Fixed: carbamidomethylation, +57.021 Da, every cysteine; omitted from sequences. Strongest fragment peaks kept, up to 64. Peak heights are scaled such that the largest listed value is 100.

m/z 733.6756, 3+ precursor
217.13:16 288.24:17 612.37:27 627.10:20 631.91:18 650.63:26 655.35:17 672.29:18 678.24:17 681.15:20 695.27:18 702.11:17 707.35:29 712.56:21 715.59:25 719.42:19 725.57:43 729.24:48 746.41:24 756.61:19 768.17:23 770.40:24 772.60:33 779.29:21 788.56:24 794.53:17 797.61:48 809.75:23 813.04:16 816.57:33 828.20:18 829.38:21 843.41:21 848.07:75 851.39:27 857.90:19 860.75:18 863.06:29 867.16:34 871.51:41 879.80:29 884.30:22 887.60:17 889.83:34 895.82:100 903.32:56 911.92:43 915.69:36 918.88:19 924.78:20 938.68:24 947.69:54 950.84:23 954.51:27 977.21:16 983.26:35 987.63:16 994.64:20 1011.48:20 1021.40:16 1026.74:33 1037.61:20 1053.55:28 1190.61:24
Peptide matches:
#1 FSAAQTGM(ox)QAHVWRPGSSQH, probability 99%
PTMs: oxidation on M8 | Formula: C94H139N31O29S | Calculated monoisotopic mass: 2198.0076 Da | Precursor error: -1.2 ppm | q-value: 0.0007 | Source protein: Synaptopodin 2-like protein (SYNPO2L, A0A6J0TH30) | Organism: Pogona vitticeps | Measured neutral mass: 2198.005 Da
Annotated peaks: 217.13 [b2-H2O], 288.24 [b3-H2O], 612.37 [y6], 695.27 [y12²⁺], 794.53 [b14²⁺], 797.61 [y14²⁺], 848.07 [y15²⁺], 871.51 [b16²⁺], 911.92 [y16²⁺], 938.68 [y17-H2O²⁺ or b9], 947.69 [y17²⁺], 954.51 [y8], 983.26 [y18²⁺], 1026.74 [y19²⁺], 1053.55 [y9], 1190.61 [y10]

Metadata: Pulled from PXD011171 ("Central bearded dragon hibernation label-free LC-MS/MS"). Source organism: Pogona vitticeps. The study profiles transcriptome and proteome changes across the hibernation season in a reptile, the central bearded dragon. Brain, heart and skeletal muscle were taken from three male animals per time point; proteomics compared late hibernation with 2 months post-arousal using label-free quantification. Enzymatic digestion was performed using trypsin. Data acquired on Orbitrap Fusion Lumos. Expect fragment mass errors of up to 0.5 m/z.